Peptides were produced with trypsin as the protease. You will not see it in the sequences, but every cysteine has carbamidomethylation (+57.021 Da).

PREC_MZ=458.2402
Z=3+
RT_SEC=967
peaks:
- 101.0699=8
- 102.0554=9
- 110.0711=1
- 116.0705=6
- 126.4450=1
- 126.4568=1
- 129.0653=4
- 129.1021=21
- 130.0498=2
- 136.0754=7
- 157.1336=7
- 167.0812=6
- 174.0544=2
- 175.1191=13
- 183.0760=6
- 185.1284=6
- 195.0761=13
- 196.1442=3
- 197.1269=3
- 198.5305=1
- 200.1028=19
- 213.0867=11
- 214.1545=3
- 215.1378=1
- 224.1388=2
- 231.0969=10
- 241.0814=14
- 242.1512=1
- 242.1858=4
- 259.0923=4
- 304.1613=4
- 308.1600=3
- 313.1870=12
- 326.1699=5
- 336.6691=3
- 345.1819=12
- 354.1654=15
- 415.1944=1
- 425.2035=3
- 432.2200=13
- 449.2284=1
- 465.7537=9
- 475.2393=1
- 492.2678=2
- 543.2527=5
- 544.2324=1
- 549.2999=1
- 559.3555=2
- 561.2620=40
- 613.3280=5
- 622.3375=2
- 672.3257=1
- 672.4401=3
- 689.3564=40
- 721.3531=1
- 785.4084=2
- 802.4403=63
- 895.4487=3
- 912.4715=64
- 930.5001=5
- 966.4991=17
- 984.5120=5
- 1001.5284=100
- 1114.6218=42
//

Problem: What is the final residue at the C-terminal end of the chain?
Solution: Arginine, i.e. R.

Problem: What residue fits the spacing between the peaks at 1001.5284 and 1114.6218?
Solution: That is a gap of 113.0934, so it matches leucine or isoleucine (L/I) (residue mass 113.0841).

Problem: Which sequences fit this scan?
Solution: EELAQLKEQER
Certainty: 0.99

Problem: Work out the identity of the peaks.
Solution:
101.0699,Imm-Q
102.0554,a1
157.1336,internal-LA-CO
175.1191,y1
185.1284,internal-LA
200.1028,internal-AQ
214.1545,internal-QL-CO
231.0969,a2
241.0814,b2-H2O
242.1512,internal-QL
242.1858,internal-LK
259.0923,b2
304.1613,y2
313.1870,internal-LAQ
336.6691,y5-NH3++
345.1819,y5++
354.1654,b3-H2O
415.1944,y3-NH3
425.2035,b4-H2O
432.2200,y3
465.7537,y7++
492.2678,y8-H2O++
543.2527,y4-H2O
544.2324,y4-NH3
549.2999,y9-NH3++
561.2620,y4
613.3280,y10-H2O++
622.3375,y10++
672.3257,y5-NH3
689.3564,y5
785.4084,y6-NH3
802.4403,y6
930.5001,y7
984.5120,y8-NH3
1001.5284,y8
1114.6218,y9

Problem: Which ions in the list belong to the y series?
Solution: y1, y2, y3, y4, y5, y6, y7, y8, y9 and y10.

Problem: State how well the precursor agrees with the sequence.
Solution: The mass error is -0.5 ppm, as the calculated m/z is 458.2404.

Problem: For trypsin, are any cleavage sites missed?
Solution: 1, namely after K7.

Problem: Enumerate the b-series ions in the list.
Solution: b2.